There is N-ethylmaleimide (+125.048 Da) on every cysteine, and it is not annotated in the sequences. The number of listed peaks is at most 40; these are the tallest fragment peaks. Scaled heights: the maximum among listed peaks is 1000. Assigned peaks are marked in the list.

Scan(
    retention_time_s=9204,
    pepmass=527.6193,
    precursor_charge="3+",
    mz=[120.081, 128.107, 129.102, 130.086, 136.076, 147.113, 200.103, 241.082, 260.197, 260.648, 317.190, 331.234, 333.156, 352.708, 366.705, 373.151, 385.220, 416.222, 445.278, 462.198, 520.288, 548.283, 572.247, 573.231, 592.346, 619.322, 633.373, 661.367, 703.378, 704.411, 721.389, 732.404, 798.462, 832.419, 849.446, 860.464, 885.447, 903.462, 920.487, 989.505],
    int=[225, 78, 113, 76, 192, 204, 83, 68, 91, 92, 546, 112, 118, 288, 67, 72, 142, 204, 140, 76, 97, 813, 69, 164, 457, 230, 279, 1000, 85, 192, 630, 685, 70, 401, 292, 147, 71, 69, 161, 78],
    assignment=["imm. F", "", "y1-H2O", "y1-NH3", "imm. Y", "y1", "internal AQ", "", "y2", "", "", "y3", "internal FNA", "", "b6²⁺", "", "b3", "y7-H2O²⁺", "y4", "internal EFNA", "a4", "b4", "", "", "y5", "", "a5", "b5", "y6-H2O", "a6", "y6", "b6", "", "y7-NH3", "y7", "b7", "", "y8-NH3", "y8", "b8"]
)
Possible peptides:
  LRDYLAQEFNALK - 99%
Chemical formula: C72H113N19O21 | Mass error: +0.1 ppm | Share of listed intensity explained: 81% | Cleavages seen: 10 of 12 | Residues the ladder does not order: L1-D3

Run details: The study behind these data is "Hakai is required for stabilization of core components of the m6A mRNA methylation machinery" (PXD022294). Source species: Drosophila melanogaster. Sample details: strain: S2R+; material: cells; genotype: control knockdown (lacZ dsRNA). Proteins were cut into peptides with trypsin. Mass spectrometer: Q Exactive Plus. Fragmentation method: HCD.